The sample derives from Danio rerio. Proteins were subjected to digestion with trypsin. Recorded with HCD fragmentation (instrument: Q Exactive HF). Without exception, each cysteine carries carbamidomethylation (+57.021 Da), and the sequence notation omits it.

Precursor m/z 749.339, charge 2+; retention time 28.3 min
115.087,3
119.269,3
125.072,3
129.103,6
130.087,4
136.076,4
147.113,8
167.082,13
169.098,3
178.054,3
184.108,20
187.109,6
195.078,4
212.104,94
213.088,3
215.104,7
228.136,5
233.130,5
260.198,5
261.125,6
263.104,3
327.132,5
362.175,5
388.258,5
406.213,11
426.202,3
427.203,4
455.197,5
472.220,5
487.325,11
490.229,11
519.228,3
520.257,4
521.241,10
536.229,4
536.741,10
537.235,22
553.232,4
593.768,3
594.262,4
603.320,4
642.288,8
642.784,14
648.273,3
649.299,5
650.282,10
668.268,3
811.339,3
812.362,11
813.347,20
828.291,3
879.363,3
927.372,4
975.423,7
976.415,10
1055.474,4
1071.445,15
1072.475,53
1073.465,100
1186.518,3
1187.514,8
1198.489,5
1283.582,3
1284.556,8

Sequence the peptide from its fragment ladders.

The precursor appears at m/z 749.339 with charge 2+; its neutral mass is 1496.663 Da.

y ladder (C-terminus first), start = water + proton (19.018):
y1 147.113: +128.095 = K
y3 406.213: +259.100 = a mass that would fit C(+57.02) + V, or M + Q
y4 520.257: +114.044 = N
y5 649.299: +129.042 = E
y6 812.362: +163.063 = Y
y7 975.423: +163.061 = Y
y8 1072.475: +97.052 = P
y9 1186.518: +114.043 = N
y10 1283.582: +97.064 = P
Interval from the last y ion to the full peptide (MH+): 214.09 = a mass that would fit D + V

We read the b series from the N-terminus, starting from a proton (1.007):
b2 215.104: +214.097 = a mass that would fit D + V
b4 426.202: +211.098 = a mass that would fit N + P

From these steps alone: [gap 214.097]PNPYYEN[gap 259.100]K.

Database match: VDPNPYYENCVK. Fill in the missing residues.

214.097 = VD (calculated 214.095)
259.100 = C[Carbamidomethyl]V (calculated 259.099)
The whole peptide comes to 1496.661 Da, against 1496.663 measured.

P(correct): 99%
Labelled peaks:
y1-H2O 129.103
y1-NH3 130.087
imm. Y 136.076
y1 147.113
a2 187.109
b2 215.104
internal DPN 327.132
y3 406.213
b4 426.202
internal PNPY 472.220
y4 520.257
y8 2+ 536.741
internal PYYE 553.232
y9 2+ 593.768
y10 2+ 642.288
y5 649.299
y6 812.362
y7 975.423
y8 1072.475
y9 1186.518
y10 1283.582